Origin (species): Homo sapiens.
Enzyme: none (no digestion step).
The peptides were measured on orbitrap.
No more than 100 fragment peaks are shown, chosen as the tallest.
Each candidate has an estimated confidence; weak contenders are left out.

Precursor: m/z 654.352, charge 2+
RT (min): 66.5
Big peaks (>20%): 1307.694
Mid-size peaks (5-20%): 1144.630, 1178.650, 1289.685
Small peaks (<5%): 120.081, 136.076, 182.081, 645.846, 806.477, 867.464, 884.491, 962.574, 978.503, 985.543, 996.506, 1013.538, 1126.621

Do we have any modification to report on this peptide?
Modifications to report: none.

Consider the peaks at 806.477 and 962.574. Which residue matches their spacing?
The two peaks differ by 156.097; this matches arginine (R), residue mass 156.101.

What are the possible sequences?
* ESERLLRELY, 99%

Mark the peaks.
182.081 y1 +Y; 806.477 y6; 962.574 y7 +R; 1178.650 y9 +SE; 884.491 b7; 1013.538 b8 +E; 1126.621 b9 +L; 867.464 b7-NH3; 996.506 b8-NH3; 985.543 a8; 1307.694 precursor; 136.076 imm(Y)

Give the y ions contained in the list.
y1, y6, y7 and y9.